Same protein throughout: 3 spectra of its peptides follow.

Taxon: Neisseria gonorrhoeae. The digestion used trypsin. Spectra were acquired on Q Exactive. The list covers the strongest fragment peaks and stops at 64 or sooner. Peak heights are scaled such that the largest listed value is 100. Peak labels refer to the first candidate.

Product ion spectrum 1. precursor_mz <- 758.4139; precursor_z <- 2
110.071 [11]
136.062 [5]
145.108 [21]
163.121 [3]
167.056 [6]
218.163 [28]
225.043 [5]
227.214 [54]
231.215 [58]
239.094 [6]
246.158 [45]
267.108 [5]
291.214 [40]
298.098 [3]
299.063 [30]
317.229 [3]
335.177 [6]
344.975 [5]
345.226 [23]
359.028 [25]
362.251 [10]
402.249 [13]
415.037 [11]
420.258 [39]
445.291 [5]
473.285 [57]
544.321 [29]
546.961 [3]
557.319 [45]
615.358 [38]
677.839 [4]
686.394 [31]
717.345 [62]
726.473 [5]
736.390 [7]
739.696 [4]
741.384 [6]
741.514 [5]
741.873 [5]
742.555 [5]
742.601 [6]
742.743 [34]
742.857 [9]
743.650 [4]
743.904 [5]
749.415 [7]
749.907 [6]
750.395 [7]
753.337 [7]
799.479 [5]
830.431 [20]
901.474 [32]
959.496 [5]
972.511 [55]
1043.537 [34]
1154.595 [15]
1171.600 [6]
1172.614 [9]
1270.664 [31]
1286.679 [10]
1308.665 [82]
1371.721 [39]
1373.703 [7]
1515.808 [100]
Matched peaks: 291.214 y1 +K[iTRAQ4plex]; 420.258 y2 +E; 557.319 y3 +H; 717.345 y4 +C[Carbamidomethyl]; 830.431 y5 +I; 901.474 y6 +A; 972.511 y7 +A; 1043.537 y8 +A; 1171.600 y9 +Q; 1270.664 y10 +V; 246.158 b1 +[iTRAQ4plex]-T; 345.226 b2 +V; 473.285 b3 +Q; 544.321 b4 +A; 615.358 b5 +A; 686.394 b6 +A; 799.479 b7 +I; 959.496 b8 +C[Carbamidomethyl]; 402.249 y2-H2O; 218.163 a1; 317.229 a2; 445.291 a3; 749.415 prec-H2O²⁺; 749.907 prec-NH3²⁺; 267.108 int HE; 298.098 int C[Carbamidomethyl]H; 110.071 immonium H; 145.108 tag ion; 1172.614 y9 13C
Peptide matches:
#1 [iTRAQ4plex]-TVQAAAIC[Carbamidomethyl]HEK[iTRAQ4plex], secure

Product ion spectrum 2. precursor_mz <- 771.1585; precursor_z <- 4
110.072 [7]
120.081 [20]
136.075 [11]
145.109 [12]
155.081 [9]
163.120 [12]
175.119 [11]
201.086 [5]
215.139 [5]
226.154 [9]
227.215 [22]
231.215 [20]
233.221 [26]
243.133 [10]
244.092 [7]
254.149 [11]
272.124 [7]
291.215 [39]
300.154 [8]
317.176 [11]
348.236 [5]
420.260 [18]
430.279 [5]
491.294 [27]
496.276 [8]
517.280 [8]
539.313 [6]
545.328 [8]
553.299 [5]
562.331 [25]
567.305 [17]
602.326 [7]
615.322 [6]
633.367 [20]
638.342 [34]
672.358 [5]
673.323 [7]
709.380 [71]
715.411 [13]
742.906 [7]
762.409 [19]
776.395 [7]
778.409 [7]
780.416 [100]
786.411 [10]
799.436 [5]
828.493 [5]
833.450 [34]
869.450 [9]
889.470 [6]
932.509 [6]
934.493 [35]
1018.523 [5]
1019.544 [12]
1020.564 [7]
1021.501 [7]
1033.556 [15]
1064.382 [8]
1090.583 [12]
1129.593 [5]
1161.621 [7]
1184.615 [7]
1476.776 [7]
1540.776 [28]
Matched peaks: 291.215 y1 +K[iTRAQ4plex]; 420.260 y2 +E; 491.294 y3 +A; 562.331 y4 +A; 633.367 y5 +A; 762.409 y6 +E; 833.450 y7 +A; 932.509 y8 +V; 1019.544 y9 +S; 1090.583 y10 +A; 1161.621 y11 +A; 567.305 b3 +[iTRAQ4plex]-QFF; 638.342 b4 +A; 709.380 b5 +A; 780.416 b6 +A; 934.493 b8 +PG; 1033.556 b9 +V; 539.313 a3; 155.081 int PG; 201.086 int AE; 215.139 int LE-CO; 243.133 int LE; 244.092 int DGA; 254.149 int PGV; 272.124 int VDG; 300.154 int LEG; 496.276 int PGVLE; 553.299 int PGVLEG; 120.081 immonium F; 145.109 tag ion
Peptide matches:
#1 [iTRAQ4plex]-QFFAAAPGVLEGFVVDGAAASVAEAAAEK[iTRAQ4plex], secure

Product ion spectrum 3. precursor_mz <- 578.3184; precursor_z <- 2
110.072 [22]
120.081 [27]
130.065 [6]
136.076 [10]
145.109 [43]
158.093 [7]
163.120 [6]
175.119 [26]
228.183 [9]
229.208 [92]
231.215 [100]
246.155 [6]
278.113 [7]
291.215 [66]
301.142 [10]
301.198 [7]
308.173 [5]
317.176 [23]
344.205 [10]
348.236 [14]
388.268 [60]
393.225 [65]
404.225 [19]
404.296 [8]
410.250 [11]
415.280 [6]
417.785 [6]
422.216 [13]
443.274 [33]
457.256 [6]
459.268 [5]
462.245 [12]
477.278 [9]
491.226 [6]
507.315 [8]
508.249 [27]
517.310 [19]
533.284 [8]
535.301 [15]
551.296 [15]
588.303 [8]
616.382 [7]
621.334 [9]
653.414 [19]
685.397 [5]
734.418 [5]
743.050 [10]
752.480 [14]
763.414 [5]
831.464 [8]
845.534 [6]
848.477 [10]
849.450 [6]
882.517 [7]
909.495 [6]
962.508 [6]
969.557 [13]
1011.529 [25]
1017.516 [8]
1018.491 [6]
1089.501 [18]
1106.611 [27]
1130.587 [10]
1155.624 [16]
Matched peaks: 175.119 y1 +R; 246.155 y2 +A; 393.225 y3 +F; 508.249 y4 +D; 621.334 y5 +I; 734.418 y6 +L; 848.477 y7 +N; 308.173 b1 +[iTRAQ4plex]-Y; 422.216 b2 +N; 535.301 b3 +L; 763.414 b5 +ID; 158.093 y1-NH3; 491.226 y4-NH3; 507.315 a3; 1155.624 prec; 120.081 immonium F; 136.076 immonium Y; 145.109 tag ion
Peptide matches:
#1 [iTRAQ4plex]-YNLIDFAR, secure
Likely interfering peptide: [iTRAQ4plex]-TSALVSAGWLQEGK[iTRAQ4plex] (3+), giving 291.215 y1; 348.236 y2; 404.225 b3; 477.278 y3; 517.310 b4; 616.382 b5

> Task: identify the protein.
Phosphate acetyltransferase (pta, A0A378VZW4).

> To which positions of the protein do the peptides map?
QFFAAAPGVLEGFVVDGAAASVAEAAAEK (321-349), YNLIDFAR (382-389), TVQAAAICHEK (405-415).

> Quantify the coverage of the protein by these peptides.
7%, that is 48 of 703 residues.